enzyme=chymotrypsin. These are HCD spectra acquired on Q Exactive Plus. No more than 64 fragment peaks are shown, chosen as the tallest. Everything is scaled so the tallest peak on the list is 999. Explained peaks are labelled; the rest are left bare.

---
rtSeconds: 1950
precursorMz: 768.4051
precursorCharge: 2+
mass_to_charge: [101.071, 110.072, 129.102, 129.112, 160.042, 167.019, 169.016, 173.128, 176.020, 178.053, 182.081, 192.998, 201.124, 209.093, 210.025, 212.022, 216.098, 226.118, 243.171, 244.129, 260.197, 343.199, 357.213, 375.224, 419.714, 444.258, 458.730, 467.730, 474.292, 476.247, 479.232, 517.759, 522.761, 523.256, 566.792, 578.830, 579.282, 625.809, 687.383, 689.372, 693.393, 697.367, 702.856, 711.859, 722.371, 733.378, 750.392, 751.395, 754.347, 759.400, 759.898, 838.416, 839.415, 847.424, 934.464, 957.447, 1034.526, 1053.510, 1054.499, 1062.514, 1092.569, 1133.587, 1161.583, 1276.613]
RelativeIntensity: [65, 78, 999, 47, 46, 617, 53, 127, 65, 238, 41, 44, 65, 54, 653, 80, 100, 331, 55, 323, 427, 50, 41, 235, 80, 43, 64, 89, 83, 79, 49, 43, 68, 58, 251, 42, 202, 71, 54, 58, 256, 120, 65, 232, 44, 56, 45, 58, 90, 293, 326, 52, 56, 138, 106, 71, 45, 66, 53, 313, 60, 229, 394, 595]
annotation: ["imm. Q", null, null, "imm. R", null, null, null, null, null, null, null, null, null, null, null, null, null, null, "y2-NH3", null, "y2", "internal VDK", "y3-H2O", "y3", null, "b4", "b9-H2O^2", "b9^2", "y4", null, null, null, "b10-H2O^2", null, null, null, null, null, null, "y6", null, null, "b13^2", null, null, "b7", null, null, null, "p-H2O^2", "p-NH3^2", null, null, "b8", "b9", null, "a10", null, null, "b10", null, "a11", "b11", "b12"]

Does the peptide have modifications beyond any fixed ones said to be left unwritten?
Negative.

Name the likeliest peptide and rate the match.
SSIRTSTNSQVDKL 0.99

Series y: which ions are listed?
y2, y3, y4 and y6.